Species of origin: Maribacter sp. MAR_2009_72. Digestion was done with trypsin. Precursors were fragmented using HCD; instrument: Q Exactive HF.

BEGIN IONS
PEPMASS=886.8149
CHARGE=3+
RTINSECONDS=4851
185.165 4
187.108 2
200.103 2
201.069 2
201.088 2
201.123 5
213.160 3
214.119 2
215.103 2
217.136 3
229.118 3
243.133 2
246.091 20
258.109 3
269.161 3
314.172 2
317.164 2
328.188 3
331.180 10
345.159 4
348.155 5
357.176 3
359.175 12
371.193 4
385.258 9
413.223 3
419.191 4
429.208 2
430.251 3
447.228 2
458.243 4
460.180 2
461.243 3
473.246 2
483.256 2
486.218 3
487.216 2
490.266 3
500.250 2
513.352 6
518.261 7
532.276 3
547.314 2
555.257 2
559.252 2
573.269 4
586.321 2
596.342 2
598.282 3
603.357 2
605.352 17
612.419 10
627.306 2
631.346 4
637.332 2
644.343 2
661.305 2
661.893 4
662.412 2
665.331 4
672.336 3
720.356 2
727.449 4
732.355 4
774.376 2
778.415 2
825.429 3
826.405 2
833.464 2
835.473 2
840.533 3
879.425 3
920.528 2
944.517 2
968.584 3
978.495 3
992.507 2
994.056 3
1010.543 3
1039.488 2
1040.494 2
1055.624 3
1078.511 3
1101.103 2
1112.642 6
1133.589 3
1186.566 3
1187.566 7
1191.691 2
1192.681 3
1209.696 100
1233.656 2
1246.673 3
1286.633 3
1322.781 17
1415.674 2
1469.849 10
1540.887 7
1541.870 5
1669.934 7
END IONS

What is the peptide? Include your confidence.
GGMIVDVFGIEAFLPGSQIDVKPIR, probability 0.99

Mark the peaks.
y3 = 385.258 | y4 = 513.352 | y5 = 612.419 | y6 = 727.449 | y7 = 840.533 | y8 = 968.584 | y9 = 1055.624 | y10 = 1112.642 | y11 = 1209.696 | y11++ = 605.352 | y12 = 1322.781 | y12++ = 661.893 | y13 = 1469.849 | y14 = 1540.887 | y15 = 1669.934 | y15++ = 835.473 | y17++ = 920.528 | y18++ = 994.056 | y20++ = 1101.103 | b3 = 246.091 | b4 = 359.175 | b5 = 458.243 | b6 = 573.269 | b7 = 672.336 | y11-H2O = 1191.691 | y11-NH3 = 1192.681 | y11-H2O++ = 596.342 | b6-H2O = 555.257 | b24-H2O++ = 1233.656 | a4 = 331.180 | a5 = 430.251 | a7 = 644.343 | int IV-CO = 185.165 | int VD-CO = 187.108 | int EA = 201.088 | int IV = 213.160 | int VD = 215.103 | int IE = 243.133 | int VDV = 314.172 | int IVD = 328.188 | int EAF = 348.155 | int GIEA = 371.193 | int DVFG = 419.191 | int VDVF = 461.243 | int PGSQI = 483.256 | int PGSQID = 598.282
Likely co-fragmented peptide: DLQEVFDVYDAVTEK, 2+, precursor 885.93. Ions: b2 = 229.118 | b3 = 357.176 | b4 = 486.218 | b6 = 732.355 | y10 = 1186.566